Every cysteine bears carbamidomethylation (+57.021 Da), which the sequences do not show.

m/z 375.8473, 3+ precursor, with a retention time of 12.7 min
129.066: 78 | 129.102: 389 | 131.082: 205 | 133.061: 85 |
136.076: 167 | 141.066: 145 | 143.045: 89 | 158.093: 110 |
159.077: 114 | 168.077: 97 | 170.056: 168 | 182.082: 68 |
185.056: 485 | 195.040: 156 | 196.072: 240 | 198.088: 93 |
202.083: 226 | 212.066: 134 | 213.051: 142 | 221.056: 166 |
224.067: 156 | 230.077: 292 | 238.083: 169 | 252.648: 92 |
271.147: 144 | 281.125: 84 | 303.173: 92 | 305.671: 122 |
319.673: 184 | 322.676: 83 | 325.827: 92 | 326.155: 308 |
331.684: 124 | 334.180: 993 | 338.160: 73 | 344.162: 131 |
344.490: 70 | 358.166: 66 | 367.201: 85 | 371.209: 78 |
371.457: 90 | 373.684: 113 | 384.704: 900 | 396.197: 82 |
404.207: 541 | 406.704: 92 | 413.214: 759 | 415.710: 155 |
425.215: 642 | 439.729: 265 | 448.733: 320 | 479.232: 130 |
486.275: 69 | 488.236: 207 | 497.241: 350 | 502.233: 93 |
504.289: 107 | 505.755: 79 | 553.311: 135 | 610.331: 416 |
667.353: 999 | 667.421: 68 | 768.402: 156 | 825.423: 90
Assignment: DNAGTGGKSRY
Confidence: 99%
PTMs: none
Chemical formula: C45H72N16O18
Intensity explained: 61%
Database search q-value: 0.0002
Neutral mass: 1124.520 Da
Marked peaks: [(129.07, "internal-AG"), (131.08, "internal-GT-28"), (136.08, "imm Y"), (141.07, "internal-GT-18"), (159.08, "internal-GT"), (182.08, "y1"), (202.08, "a2"), (212.07, "b2-18"), (213.05, "b2-17"), (230.08, "b2"), (305.67, "y5^2"), (334.18, "y6^2"), (384.70, "y7^2"), (404.21, "y8-18^2"), (413.21, "y8^2"), (425.22, "y3"), (439.73, "y9-18^2"), (448.73, "y9^2"), (497.24, "y10-17^2"), (505.76, "y10^2"), (553.31, "y4"), (610.33, "y5"), (667.35, "y6"), (768.40, "y7"), (825.42, "y8")]

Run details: Organism of origin: Trichoplusia ni. Sample conditions: strain: High Five cells; material: purified recombinant human UBR4/KCMF1/CALM1 complex with copurified insect proteins; extract: HisTrap affinity and size-exclusion purification. Proteolysis: Asp-N. For these measurements the instrument was Orbitrap Exploris 480 and fragmentation was done by HCD.